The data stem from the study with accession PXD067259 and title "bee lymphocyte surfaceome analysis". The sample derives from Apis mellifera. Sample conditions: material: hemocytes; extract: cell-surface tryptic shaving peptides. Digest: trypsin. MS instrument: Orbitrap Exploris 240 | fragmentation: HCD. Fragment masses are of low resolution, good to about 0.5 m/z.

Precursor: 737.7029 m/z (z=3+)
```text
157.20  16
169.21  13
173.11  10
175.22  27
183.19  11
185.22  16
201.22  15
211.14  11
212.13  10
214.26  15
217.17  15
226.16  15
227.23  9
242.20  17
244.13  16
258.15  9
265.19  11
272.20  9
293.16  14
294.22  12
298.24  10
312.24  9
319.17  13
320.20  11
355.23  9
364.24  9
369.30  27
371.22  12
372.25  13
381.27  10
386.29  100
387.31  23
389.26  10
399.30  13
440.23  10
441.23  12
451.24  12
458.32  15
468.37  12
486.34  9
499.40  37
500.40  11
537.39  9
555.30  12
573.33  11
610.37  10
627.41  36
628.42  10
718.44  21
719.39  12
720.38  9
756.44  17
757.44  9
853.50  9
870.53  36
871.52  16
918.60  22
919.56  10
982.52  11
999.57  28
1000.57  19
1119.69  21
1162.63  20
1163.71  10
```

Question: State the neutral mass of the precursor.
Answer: Mass (neutral) 2210.087 Da, computed as (m/z − 1.00728) × 3.

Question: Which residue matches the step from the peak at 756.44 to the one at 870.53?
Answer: The interval measures 114.09 and matches asparagine (N), residue mass 114.04.

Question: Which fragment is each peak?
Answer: y1 175.22, y3 386.29, y4 499.40, y5 627.41, y6 756.44, y7 870.53, y8 999.57, y9 1162.63, b2 185.22, b3 298.24, b4 399.30, b5 486.34, b6 573.33, y2-NH3 272.20, y3-NH3 369.30, y5-NH3 610.37, y7-NH3 853.50, y8-NH3 982.52, b4-H2O 381.27, b5-H2O 468.37, b7-H2O 718.44, a5 458.32, a2 or y1-H2O 157.20, y3 13C 387.31, y4 13C 500.40, y5 13C 628.42, b7-H2O 13C 719.39, y6 13C 757.44, y7 13C 871.52, y8 13C 1000.57, y9 13C 1163.71

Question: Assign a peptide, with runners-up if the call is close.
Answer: SPLTSSYISLYENEQLPNR
Confidence in the match: 99%
Other contenders: none found

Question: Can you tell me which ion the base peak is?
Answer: m/z 386.29 is labelled y3, which refers to the last 3 residues (PNR), charge 1+.

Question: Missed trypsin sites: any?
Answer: Zero missed sites.

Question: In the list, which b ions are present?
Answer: b2, b3, b4, b5 and b6.

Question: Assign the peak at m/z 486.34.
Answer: The signal at m/z 486.34 corresponds to b5, namely the first 5 residues (SPLTS), charge 1+.